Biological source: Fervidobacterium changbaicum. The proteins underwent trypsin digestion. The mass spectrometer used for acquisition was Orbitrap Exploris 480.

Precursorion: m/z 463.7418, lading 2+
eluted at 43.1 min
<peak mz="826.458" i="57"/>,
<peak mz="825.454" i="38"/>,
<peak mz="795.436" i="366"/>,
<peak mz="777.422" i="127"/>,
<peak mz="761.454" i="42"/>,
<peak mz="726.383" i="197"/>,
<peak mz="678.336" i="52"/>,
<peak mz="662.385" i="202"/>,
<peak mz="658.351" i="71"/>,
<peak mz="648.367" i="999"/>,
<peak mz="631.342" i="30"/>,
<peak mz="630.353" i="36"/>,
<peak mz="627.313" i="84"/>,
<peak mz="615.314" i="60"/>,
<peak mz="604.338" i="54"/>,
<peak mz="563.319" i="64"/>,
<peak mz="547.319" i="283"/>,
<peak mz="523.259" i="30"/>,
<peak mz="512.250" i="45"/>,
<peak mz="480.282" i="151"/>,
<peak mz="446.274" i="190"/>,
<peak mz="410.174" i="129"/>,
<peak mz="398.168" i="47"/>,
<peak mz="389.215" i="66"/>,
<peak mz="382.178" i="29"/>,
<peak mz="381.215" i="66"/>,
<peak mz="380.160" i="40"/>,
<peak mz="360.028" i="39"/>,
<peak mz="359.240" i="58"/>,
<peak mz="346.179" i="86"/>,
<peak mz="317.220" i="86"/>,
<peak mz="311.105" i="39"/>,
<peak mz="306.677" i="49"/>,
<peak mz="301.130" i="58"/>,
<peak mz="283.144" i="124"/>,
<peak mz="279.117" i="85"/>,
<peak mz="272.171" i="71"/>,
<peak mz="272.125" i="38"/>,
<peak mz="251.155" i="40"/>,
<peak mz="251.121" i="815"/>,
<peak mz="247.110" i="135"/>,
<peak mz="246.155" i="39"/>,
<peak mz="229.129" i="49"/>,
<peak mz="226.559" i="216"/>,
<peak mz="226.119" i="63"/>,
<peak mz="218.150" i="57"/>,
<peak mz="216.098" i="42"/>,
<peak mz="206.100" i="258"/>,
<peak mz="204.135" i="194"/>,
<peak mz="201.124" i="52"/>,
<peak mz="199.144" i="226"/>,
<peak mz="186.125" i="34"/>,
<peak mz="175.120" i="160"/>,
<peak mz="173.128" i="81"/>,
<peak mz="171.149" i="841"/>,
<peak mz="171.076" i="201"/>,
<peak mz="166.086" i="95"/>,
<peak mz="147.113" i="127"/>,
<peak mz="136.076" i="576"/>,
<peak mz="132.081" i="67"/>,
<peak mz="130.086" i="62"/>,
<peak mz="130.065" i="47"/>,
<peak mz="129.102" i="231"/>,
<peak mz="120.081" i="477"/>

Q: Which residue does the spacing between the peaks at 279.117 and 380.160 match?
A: The observed gap, 101.043, agrees with the residue mass of threonine (T), 101.048.

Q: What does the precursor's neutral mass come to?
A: The expression (m/z − 1.00728) × 2 evaluates to 925.469 Da.

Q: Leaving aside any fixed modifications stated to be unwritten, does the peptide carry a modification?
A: The answer is no.

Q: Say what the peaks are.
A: y_1 at 175.120, y_2 at 246.155, y_3 at 359.240, y_4 at 446.274, y_5 at 547.319, y_6 at 648.367, y_7 at 795.436, b_2 at 279.117, b_3 at 380.160, y_2-17 at 229.129, y_6-18 at 630.353, y_6-17 at 631.342, y_7-18 at 777.422, y_7-18^2+ at 389.215, a_2 at 251.121, SI-28 internal at 173.128, SI internal at 201.124, imm(F) at 120.081

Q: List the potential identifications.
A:
#1 MFTTSIAR (99%)

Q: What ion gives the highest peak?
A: m/z 648.367 = y_6; the last 6 residues (TTSIAR), charge 1+.